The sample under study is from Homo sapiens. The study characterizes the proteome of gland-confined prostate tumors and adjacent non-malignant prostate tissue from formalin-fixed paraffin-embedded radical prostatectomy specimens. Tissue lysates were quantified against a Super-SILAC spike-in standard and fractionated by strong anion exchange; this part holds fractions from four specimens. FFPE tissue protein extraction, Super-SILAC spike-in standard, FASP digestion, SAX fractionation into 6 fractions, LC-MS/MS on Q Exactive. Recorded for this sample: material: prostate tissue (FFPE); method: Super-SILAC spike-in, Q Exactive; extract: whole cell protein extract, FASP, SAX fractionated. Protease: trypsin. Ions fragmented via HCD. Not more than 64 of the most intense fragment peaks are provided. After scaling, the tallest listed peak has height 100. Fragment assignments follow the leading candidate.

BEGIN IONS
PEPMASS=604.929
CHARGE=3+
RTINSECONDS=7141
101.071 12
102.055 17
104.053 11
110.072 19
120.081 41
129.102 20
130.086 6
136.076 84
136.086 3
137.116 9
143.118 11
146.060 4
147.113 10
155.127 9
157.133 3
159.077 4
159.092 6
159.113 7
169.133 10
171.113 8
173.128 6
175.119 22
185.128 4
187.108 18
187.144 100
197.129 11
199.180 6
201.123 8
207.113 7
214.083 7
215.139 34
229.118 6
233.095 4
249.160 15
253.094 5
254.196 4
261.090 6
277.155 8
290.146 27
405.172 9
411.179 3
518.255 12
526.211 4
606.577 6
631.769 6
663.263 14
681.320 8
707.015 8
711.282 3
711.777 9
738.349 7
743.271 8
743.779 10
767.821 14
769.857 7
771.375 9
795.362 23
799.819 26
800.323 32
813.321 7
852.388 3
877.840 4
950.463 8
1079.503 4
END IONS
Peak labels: 104.053 -> imm(M) | 110.072 -> imm(H) | 136.076 -> imm(Y) | 175.119 -> y1 | 187.144 -> a2 | 197.129 -> b2-18 | 201.123 -> internal LD-28 | 215.139 -> b2 | 229.118 -> internal LD | 249.160 -> internal YL-28 | 253.094 -> internal HD | 277.155 -> internal YL | 290.146 -> y2 | 405.172 -> y3 | 411.179 -> internal LC(+57.02)H | 518.255 -> y4 | 526.211 -> internal LC(+57.02)HD | 663.263 -> y11^2+ | 681.320 -> y5 | 767.821 -> y13-64^2+ | 795.362 -> y7 | 799.819 -> y13^2+ | 800.323 -> y13^2+ M+1
Possible peptides:
- TLLC(+57.02)HDMM(+15.99)GGYLDDR: weak, 55%
- TLLC(+57.02)HDM(+15.99)MGGYLDDR: weak, 45%
Organism: Homo sapiens